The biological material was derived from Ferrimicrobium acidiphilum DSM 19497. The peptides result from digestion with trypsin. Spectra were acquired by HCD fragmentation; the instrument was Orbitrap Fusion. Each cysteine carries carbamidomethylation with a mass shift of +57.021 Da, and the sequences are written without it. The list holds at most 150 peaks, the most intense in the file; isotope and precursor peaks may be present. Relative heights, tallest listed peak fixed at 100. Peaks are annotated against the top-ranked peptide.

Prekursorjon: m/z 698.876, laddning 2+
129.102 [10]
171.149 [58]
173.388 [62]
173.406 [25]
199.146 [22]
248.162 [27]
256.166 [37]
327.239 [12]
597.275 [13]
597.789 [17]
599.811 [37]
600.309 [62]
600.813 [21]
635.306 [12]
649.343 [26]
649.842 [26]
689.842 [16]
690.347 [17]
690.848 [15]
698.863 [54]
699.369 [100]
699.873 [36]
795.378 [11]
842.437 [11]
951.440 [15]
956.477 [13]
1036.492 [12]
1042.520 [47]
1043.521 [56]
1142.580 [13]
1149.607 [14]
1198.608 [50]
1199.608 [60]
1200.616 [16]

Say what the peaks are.
y2 = 248.162, y9 = 1042.520, y11 = 1198.608, y11^2 = 599.811, y12^2 = 649.343, b2 = 199.146, b3 = 256.166, b10 = 1036.492, b11 = 1149.607, y1-H2O = 129.102, a2 = 171.149, y12^2 isotope = 649.842, y9 isotope = 1043.521, y11 isotope = 1199.608, y11 2nd isotope = 1200.616

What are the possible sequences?
VVGVSDDHNLITK
Est. probability: 0.99

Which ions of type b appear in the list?
b2, b3, b10 and b11.

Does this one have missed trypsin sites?
It has none.